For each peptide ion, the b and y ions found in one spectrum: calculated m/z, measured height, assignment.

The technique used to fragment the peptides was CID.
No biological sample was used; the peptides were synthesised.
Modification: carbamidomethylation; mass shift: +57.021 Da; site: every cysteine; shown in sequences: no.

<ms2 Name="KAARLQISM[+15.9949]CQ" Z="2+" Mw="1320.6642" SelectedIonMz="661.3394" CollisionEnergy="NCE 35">
<mz>307.107 391.256 427.278 434.772 454.142 508.289 526.255 540.362 541.174 561.773 588.305 597.292 654.259 668.420 781.504 782.317 868.536 895.401 1015.572 1051.502 1122.539 1175.602 1193.577</mz>
<height>420 20 100 20 160 100 10 130 460 40 659 250 180 300 999 529 160 70 270 30 110 110 180</height>
<assignment>"y2" "b7²⁺" "b4" "b8²⁺" "y3" "b9²⁺" "y8²⁺" "b5" "y4" "y9²⁺" "b10²⁺" "y10²⁺" "y5" "b6" "b7" "y6" "b8" "y7" "b9" "y8" "y9" "b10" "y10"</assignment>
</ms2>

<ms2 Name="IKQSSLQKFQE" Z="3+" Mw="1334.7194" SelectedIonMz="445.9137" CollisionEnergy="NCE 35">
<mz>148.060 242.186 272.658 276.119 329.200 340.174 370.245 393.229 396.716 423.187 457.277 483.748 530.811 544.309 547.777 551.282 594.840 611.825 657.393 679.341 785.452 792.425</mz>
<height>90 60 30 40 160 60 30 90 110 70 50 20 100 120 80 170 999 140 90 400 20 30</height>
<assignment>"y1" "b2" "b5²⁺" "y2" "b6²⁺" "y5²⁺" "b3" "b7²⁺" "y6²⁺" "y3" "b4" "y8²⁺" "b9²⁺" "b5" "y9²⁺" "y4" "b10²⁺" "y10²⁺" "b6" "y5" "b7" "y6"</assignment>
</ms2>

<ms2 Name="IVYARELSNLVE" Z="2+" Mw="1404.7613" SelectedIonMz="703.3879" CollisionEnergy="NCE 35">
<mz>213.160 247.129 360.213 376.223 447.260 466.764 474.256 515.780 523.785 561.288 580.327 597.312 603.361 629.861 646.846 674.372 732.404 803.415 845.488 932.520 959.516 1030.553 1046.563 1159.647 1193.616 1258.715</mz>
<height>20 60 40 10 20 30 70 30 80 60 360 120 50 999 30 60 60 30 150 140 30 30 190 240 70 40</height>
<assignment>"b2" "y2" "y3" "b3" "b4" "b8²⁺" "y4" "y9²⁺" "b9²⁺" "y5" "b10²⁺" "y10²⁺" "b5" "b11²⁺" "y11²⁺" "y6" "b6" "y7" "b7" "b8" "y8" "y9" "b9" "b10" "y10" "b11"</assignment>
</ms2>

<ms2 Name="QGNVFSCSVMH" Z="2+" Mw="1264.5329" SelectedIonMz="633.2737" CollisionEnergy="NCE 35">
<mz>186.087 287.117 300.130 386.186 399.199 434.178 473.218 540.734 546.267 569.244 720.280 793.330 867.349 880.362 966.417 979.430 1080.460 1110.471 1137.482</mz>
<height>10 70 60 60 100 10 130 60 150 80 799 40 999 30 110 30 60 90 20</height>
<assignment>"b2" "y2" "b3" "y3" "b4" "y7²⁺" "y4" "y9²⁺" "b5" "y10²⁺" "y6" "b7" "y7" "b8" "y8" "b9" "y9" "b10" "y10"</assignment>
</ms2>

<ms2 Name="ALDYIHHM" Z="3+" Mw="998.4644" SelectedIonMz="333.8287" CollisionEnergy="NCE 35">
<mz>185.128 350.665 408.179 424.176 425.714 464.721 537.260</mz>
<height>120 30 999 20 30 250 20</height>
<assignment>"b2" "y5²⁺" "y6²⁺" "y3" "b7²⁺" "y7²⁺" "y4"</assignment>
</ms2>

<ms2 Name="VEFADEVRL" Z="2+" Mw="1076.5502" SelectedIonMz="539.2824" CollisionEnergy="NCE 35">
<mz>229.118 288.203 376.187 387.271 425.227 447.224 473.735 489.748 516.314 562.251 631.341 691.293 702.378 790.362 849.446 946.463 978.489</mz>
<height>380 87 109 87 206 98 434 33 163 43 271 33 293 43 999 33 33</height>
<assignment>"b2" "y2" "b3" "y3" "y7²⁺" "b4" "b8²⁺" "y8²⁺" "y4" "b5" "y5" "b6" "y6" "b7" "y7" "b8" "y8"</assignment>
</ms2>

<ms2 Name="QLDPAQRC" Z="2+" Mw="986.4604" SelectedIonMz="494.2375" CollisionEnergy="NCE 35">
<mz>179.048 242.150 316.153 335.150 357.177 373.666 405.217 463.208 534.245 631.298 746.325</mz>
<height>87 130 999 956 174 348 43 391 87 652 348</height>
<assignment>"y1" "b2" "y5²⁺" "y2" "b3" "y6²⁺" "b7²⁺" "y3" "y4" "y5" "y6"</assignment>
</ms2>